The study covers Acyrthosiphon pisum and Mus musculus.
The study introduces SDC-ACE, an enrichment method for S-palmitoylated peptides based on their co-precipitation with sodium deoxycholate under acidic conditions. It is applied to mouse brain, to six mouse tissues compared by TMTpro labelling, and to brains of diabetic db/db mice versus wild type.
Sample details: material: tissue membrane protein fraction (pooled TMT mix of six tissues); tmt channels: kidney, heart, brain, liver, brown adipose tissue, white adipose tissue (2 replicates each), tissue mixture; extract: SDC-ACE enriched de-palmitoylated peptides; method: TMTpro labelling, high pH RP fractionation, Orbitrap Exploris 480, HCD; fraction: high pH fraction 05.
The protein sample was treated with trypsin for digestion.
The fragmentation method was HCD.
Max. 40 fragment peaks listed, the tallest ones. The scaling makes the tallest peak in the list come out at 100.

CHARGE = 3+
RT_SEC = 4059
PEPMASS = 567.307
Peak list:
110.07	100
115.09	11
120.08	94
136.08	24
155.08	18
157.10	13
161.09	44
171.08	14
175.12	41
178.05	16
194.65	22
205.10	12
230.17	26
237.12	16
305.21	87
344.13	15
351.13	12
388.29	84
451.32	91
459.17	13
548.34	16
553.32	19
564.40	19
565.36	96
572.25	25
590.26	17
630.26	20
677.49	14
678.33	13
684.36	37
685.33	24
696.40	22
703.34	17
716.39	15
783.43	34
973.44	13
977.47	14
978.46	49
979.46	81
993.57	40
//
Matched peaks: 451.32 y_1 +K[TMTpro], 565.36 y_2 +N, 696.40 y_3 +M, 590.26 b_5, 703.34 b_6 +L, 548.34 y_2-NH3, 459.17 b_4-H2O, 572.25 b_5-H2O, 685.33 b_6-H2O, 305.21 intact tag
Best hit: QSC[Carbamidomethyl]TILISTMNK[TMTpro] (confidence 90%)
Modified residues: carbamidomethylation on C3 and a TMTpro tag on K12 | Formula: C65[13C]7H127N17[15N]2O23S2 | Calculated monoisotopic mass: 1698.8969 Da | Intensity explained: 30% | Protein: Dynactin subunit 1 (Dctn1, O08788) | Protein's organism: Mus musculus | Measured neutral mass: 1698.899 Da | Residues whose order the peaks leave open: Q1-I5, I7-T9